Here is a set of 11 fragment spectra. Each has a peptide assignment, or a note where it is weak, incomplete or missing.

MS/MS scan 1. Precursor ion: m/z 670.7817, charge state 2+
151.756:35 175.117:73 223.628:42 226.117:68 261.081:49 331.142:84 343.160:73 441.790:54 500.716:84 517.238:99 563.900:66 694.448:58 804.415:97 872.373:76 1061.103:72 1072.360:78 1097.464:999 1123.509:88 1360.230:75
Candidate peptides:
#1 NEPQM[+15.9949]DSNYAR (0.90)
Species: Homo sapiens | Observed mass: 1339.549 Da | Stretches of unproven order: N1-E2, M5-A10
Interpreted peaks:
175.117,y1
872.373,y7
500.716,y8²⁺
1097.464,y9
226.117,int PQ

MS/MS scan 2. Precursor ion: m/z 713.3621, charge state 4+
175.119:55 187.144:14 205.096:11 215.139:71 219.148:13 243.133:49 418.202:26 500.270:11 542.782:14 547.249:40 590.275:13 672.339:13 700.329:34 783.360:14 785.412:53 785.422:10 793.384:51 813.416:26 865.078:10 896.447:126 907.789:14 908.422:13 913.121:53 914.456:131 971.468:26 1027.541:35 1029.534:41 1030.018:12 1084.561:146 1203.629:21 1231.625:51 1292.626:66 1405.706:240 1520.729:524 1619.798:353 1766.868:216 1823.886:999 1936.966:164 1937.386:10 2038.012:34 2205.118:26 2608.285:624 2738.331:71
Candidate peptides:
#1 NWTITDANIRFRFMGIENIHVM[+15.9949]R (0.60)
Observed mass: 2849.419 Da
Interpreted peaks:
175.119,y1
785.412,y6
914.456,y7
1027.541,y8
1084.561,y9
542.782,y9²⁺
1766.868,b14
1823.886,b15
1936.966,b16
896.447,y7-H2O
187.144,int TI-CO
215.139,int TI
243.133,int IE

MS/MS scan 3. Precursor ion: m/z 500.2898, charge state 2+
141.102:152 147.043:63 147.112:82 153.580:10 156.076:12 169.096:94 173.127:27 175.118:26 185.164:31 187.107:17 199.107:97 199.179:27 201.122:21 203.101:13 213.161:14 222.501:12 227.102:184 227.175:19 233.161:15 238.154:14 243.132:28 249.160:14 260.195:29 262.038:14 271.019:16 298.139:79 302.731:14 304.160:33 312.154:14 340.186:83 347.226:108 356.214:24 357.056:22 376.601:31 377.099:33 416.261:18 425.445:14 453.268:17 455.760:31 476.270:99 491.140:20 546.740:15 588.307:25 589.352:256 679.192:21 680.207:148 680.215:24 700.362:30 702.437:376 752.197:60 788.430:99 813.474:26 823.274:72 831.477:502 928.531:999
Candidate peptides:
#1 APEIIESLK (0.99)
Species: Homo sapiens | Observed mass: 998.565 Da | Stretches of unproven order: none
Interpreted peaks:
147.112,y1
260.195,y2
347.226,y3
476.270,y4
589.352,y5
702.437,y6
831.477,y7
928.531,y8
169.096,b2
298.139,b3
813.474,y7-H2O
455.760,y8-H2O²⁺
141.102,a2
173.127,int SL-CO
199.107,int PE-CO
199.179,int II-CO
201.122,int SL
227.102,int PE
227.175,int II
243.132,int EI
340.186,int PEI
356.214,int EII
453.268,int PEII

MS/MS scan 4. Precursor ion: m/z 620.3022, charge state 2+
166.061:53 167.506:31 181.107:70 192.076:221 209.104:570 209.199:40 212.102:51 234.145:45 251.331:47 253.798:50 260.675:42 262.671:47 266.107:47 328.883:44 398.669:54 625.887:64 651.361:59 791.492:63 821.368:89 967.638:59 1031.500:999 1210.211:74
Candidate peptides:
#1 AHPLGDEGGTASK (0.90)
Species: Homo sapiens | Observed mass: 1238.590 Da | Stretches of unproven order: A1-H2, P3-L4, G5-A11, S12-K13
Interpreted peaks:
234.145,y2
821.368,y9
1031.500,y11
209.104,b2
181.107,a2

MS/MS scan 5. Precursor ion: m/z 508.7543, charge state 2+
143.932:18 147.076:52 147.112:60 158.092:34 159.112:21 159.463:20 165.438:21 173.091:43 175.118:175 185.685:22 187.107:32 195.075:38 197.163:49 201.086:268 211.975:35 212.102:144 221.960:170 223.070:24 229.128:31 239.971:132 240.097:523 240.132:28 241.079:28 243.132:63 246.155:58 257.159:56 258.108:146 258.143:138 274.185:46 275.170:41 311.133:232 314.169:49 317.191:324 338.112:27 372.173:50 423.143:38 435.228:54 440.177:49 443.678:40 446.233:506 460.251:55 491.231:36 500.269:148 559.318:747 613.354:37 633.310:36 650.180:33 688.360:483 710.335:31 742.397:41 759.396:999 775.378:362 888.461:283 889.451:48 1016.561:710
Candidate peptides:
#1 EQAELEAAR (0.99)
Species: Homo sapiens | Observed mass: 1015.494 Da | Stretches of unproven order: E1-Q2
Interpreted peaks:
175.118,y1
246.155,y2
317.191,y3
446.233,y4
559.318,y5
688.360,y6
759.396,y7
258.108,b2
158.092,y1-NH3
229.128,y2-NH3
435.228,y8-H2O²⁺
240.097,b2-H2O
241.079,b2-NH3
311.133,b3-H2O
440.177,b4-H2O
173.091,int AE-CO
201.086,int AE
243.132,int EL
314.169,int AEL
372.173,int ELE

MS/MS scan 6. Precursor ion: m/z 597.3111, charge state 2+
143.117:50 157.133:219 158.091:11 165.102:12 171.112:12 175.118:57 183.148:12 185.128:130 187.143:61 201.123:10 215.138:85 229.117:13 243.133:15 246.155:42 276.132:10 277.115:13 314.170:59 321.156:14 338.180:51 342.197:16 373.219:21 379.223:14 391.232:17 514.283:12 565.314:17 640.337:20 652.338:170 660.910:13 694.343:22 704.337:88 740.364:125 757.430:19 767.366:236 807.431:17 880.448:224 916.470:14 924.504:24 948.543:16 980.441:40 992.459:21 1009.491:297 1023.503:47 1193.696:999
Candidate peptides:
#1 ALELDSNLYR (0.99)
Species: Homo sapiens | Observed mass: 1192.608 Da | Stretches of unproven order: A1-L2, S6-L8
Interpreted peaks:
175.118,y1
338.180,y2
652.338,y5
767.366,y6
880.448,y7
1009.491,y8
185.128,b2
314.170,b3
158.091,y1-NH3
321.156,y2-NH3
992.459,y8-NH3
157.133,a2
201.123,int LD-CO
215.138,int LE-CO
229.117,int LD
243.133,int LE

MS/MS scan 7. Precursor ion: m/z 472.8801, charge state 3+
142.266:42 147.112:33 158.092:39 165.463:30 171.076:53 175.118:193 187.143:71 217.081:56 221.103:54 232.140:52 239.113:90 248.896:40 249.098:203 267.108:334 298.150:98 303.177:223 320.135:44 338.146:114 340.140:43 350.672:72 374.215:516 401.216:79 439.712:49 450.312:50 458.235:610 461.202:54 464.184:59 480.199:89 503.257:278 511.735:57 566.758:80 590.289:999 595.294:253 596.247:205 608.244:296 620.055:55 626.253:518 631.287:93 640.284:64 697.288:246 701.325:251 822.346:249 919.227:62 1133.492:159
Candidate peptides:
#1 HEQSGGPEHGPER (0.99)
Species: Homo sapiens | Observed mass: 1415.618 Da | Stretches of unproven order: S4-G5, P7-E8, P11-E12
Interpreted peaks:
175.118,y1
401.216,y3
458.235,y4
595.294,y5
298.150,y5²⁺
439.712,y8²⁺
511.735,y10²⁺
640.284,y12²⁺
267.108,b2
596.247,b6
822.346,b8
480.199,b9²⁺
158.092,y1-NH3
1133.492,y11-NH3
566.758,y11-H2O²⁺
631.287,y12-H2O²⁺
249.098,b2-H2O
464.184,b4-H2O
338.146,b7-H2O²⁺
239.113,a2

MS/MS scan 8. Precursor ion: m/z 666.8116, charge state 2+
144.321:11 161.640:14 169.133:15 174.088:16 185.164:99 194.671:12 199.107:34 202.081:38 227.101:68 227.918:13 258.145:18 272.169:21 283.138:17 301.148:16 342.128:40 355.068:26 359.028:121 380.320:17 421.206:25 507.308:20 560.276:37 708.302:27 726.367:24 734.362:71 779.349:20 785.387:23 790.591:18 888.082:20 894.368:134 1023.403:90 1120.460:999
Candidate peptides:
#1 VIPEDASESEEK (0.90)
Species: Homo sapiens | Observed mass: 1331.609 Da | Stretches of unproven order: V1-I2, S7-K12
Interpreted peaks:
708.302,y6
779.349,y7
894.368,y8
1023.403,y9
1120.460,y10
258.145,y2-H2O
185.164,a2
199.107,int PE-CO
227.101,int PE
342.128,int PED

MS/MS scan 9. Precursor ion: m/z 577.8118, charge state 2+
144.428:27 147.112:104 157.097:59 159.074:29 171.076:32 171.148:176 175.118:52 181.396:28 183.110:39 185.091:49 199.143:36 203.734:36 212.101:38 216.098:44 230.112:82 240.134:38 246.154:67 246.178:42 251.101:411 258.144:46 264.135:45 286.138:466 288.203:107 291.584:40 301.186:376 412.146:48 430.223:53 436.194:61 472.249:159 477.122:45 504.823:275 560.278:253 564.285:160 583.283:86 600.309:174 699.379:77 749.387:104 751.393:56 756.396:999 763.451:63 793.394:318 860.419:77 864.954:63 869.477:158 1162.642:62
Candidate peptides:
#1 GDIIGVQGNPGK (0.99)
Species: Homo sapiens | Observed mass: 1153.609 Da | Stretches of unproven order: G1-I3, G8-N9, P10-G11
Interpreted peaks:
147.112,y1
301.186,y3
472.249,y5
600.309,y6
699.379,y7
756.396,y8
869.477,y9
286.138,b3
583.283,y6-NH3
258.144,a3
157.097,int GV
212.101,int NP

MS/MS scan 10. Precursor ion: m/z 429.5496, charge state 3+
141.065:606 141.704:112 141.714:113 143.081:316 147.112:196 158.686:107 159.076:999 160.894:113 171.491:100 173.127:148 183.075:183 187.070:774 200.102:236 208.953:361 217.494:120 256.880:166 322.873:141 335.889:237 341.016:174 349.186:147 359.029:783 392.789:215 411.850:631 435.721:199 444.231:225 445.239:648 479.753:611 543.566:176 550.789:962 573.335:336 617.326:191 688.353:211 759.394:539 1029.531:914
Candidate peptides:
#1 GEAAAQADKPNSK (0.99)
Species: Homo sapiens | Observed mass: 1285.627 Da | Stretches of unproven order: G1-E2, P10-S12
Interpreted peaks:
147.112,y1
445.239,y4
573.335,y5
688.353,y6
759.394,y7
444.231,y8²⁺
479.753,y9²⁺
1029.531,y10
550.789,y11²⁺
187.070,b2
435.721,y8-NH3²⁺
159.076,a2
143.081,int AA
200.102,int AQ

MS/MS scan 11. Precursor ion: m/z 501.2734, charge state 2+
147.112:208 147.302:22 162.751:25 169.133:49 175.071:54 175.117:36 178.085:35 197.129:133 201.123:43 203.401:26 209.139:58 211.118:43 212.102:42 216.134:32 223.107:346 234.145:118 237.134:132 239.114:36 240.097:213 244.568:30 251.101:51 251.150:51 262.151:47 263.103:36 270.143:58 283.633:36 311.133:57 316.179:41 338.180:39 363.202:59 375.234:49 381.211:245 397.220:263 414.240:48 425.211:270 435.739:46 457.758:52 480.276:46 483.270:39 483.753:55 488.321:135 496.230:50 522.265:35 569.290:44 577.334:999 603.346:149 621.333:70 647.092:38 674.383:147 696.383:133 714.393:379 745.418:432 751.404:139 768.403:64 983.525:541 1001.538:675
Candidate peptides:
#1 SSLHPVFSK (0.99)
Species: Homo sapiens | Observed mass: 1000.532 Da | Stretches of unproven order: none
Interpreted peaks:
147.112,y1
234.145,y2
381.211,y3
480.276,y4
577.334,y5
714.393,y6
414.240,y7²⁺
457.758,y8²⁺
175.071,b2
425.211,b4
522.265,b5
621.333,b6
768.403,b7
216.134,y2-H2O
363.202,y3-H2O
696.383,y6-H2O
270.143,b3-H2O
397.220,a4
1001.538,precursor
338.180,int SLH

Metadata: Source species: Homo sapiens. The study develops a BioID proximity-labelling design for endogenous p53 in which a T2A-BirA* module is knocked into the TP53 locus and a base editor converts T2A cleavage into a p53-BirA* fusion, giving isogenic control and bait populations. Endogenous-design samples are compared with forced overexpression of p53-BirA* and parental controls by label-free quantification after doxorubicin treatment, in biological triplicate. HCT116 cells, doxorubicin 1 µM and biotin 50 µM for 24 h, RIPA lysis, streptavidin bead enrichment of biotinylated proteins, on-bead trypsin digestion, label-free LC-MS/MS on Q Exactive (HCD). The protein sample was treated with trypsin for digestion. Analysis was carried out on Q Exactive. Multiply charged fragments may be listed at their singly charged m/z, since the data were charge-deconvoluted.